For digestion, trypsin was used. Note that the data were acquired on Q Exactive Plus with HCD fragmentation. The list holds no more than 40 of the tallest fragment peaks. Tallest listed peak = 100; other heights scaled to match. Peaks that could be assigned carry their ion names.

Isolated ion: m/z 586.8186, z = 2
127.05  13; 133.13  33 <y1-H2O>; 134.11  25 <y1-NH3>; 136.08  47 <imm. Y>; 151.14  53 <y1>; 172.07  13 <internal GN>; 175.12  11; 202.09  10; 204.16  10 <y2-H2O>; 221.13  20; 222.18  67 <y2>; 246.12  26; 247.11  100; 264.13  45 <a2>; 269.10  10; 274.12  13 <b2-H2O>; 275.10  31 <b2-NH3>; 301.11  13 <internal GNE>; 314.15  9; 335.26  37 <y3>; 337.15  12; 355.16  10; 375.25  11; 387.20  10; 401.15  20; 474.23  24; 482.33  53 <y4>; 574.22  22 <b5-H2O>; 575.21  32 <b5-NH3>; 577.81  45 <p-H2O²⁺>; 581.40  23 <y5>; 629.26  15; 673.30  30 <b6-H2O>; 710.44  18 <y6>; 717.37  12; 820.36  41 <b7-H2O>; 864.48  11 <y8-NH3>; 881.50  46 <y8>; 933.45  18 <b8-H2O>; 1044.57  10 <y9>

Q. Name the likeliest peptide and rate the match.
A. QYGNEVFLAK[Label:2H(4)] (prob. 0.99)

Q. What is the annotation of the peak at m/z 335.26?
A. The signal at m/z 335.26 is annotated y3: the last 3 residues (LAK), charge 1+.